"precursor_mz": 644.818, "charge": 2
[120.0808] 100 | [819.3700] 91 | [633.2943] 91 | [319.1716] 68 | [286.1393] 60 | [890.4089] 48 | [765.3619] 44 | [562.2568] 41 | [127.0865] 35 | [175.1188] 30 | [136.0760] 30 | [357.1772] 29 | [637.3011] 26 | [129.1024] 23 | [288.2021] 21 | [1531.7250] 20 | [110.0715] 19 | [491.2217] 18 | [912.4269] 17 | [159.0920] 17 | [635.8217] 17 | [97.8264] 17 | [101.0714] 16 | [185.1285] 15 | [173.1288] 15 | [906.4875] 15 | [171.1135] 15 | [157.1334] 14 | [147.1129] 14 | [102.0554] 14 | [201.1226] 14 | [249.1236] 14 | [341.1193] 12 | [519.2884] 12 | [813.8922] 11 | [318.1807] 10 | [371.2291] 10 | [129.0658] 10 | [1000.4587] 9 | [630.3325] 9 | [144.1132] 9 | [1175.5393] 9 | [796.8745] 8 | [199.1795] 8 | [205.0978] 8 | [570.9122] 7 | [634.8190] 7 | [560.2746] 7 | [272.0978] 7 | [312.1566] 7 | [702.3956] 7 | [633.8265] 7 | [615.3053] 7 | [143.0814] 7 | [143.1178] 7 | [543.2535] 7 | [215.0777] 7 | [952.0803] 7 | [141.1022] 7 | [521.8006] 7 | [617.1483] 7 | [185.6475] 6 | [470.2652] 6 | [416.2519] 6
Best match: none found
Measured neutral mass: 1287.621 Da

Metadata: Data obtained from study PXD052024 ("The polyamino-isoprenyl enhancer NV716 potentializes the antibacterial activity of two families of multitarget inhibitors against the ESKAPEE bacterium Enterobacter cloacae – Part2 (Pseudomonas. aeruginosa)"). Sample origin: Pseudomonas aeruginosa BWHPSA046. Sample conditions: strain: PAO1; material: total cell lysate; extract: streptavidin enrichment of desthiobiotin-clicked proteins. Digestion of the proteins employed trypsin. Tandem mass spectra were obtained on Q Exactive Plus. The software merged each recognised isotope cluster into one peak at charge 1.